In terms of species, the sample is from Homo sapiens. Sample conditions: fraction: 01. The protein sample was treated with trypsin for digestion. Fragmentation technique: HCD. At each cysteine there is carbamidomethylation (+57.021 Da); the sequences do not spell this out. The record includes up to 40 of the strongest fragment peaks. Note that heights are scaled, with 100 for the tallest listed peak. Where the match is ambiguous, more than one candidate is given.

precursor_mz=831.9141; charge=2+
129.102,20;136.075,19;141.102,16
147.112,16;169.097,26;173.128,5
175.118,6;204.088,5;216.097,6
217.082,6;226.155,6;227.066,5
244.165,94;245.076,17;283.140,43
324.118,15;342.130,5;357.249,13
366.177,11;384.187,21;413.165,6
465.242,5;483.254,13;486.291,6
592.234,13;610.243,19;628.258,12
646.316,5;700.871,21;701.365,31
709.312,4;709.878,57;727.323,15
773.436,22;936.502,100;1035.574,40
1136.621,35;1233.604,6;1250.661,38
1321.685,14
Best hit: EDPANTVYSTVEIPK
Posterior probability: 0.99
Theoretical neutral mass: 1661.8148 Da; Precursor error: -0.7 ppm; Bonds covered: 11 of 14; Taxon: Homo sapiens; Observed mass: 1661.814 Da; Order not fixed by the main ion series: E1-D2, S9-V11
Interpreted peaks: y1-18 129.102; imm. Y 136.075; internal PA-28 141.102; y1 147.112; internal PA 169.097; internal NT 216.097; a2 217.082; y2-18 226.155; b2-18 227.066; y2 244.165; b2 245.076; internal PAN 283.140; b3-18 324.118; b3 342.130; y3 357.249; internal PANT 384.187; b4 413.165; internal PANTV 483.254; y4 486.291; b6-18 610.243; b6 628.258; internal PANTVY 646.316; y13-18^2+ 700.871; y13-17^2+ 701.365; b7-18 709.312; y13^2+ 709.878; b7 727.323; y7 773.436; y8 936.502; y9 1035.574; y10 1136.621; y11 1250.661; y12 1321.685